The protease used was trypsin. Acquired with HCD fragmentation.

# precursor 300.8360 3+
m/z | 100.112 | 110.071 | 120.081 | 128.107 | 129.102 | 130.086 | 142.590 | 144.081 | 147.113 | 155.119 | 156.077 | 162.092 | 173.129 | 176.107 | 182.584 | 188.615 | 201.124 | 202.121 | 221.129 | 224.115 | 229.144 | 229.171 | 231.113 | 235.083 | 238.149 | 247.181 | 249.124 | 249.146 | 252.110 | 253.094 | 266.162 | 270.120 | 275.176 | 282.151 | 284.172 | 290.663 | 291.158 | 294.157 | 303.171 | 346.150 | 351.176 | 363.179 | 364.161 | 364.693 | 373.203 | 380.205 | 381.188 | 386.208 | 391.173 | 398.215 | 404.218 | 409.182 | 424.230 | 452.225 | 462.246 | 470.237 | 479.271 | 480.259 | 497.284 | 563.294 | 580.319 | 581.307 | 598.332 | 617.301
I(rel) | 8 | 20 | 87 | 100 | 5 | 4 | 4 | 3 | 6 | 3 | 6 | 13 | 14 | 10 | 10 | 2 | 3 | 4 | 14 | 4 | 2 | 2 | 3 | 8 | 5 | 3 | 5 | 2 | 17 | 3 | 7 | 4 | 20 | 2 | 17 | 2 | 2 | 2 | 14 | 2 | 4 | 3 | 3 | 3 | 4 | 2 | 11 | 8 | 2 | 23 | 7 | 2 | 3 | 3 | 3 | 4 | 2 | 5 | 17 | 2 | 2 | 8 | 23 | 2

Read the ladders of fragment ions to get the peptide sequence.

The precursor sits at m/z 300.8360 with charge 3+, so the neutral mass is 899.486 Da.

y fragments, read from the C-terminus, starting with one water and one proton (19.018):
y1 147.113: +128.095 = K
y2 284.172: +137.059 = H
y3 398.215: +114.043 = N
y4 497.284: +99.069 = V
y5 598.332: +101.048 = T
From the end of the y ladder to the whole peptide (MH+): 302.16 = a gap, not read here

b series read N-terminus first; origin at a proton (1.007):
b 303.171: +302.164 = a gap, not read here
b 404.218: +101.047 = T

Combined: {302.164}TVNHK. These steps give only the mass of each gap.

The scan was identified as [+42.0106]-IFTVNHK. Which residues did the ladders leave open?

[+42.0106]-IF weighs 302.163, for the gap of 302.164.
Peptide mass: 899.487 Da (calculated).

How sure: 99%
Annotated peaks:
110.071  immonium H
120.081  immonium F
128.107  a1
129.102  y1-18
130.086  y1-17
142.590  y2^2
147.113  y1
173.129  TV-28 internal
201.124  TV internal
221.129  FT-28 internal
224.115  NH-28 internal
231.113  FT-18 internal
249.124  FT internal
249.146  y4^2
252.110  NH internal
266.162  y2-18
275.176  a2
284.172  y2
290.663  y5-18^2
291.158  y5-17^2
303.171  b2
351.176  VNH internal
364.693  y6-17^2
373.203  y6^2
380.205  y3-18
381.188  y3-17
386.208  b3-18
398.215  y3
404.218  b3
452.225  TVNH internal
479.271  y4-18
480.259  y4-17
497.284  y4
580.319  y5-18
581.307  y5-17
598.332  y5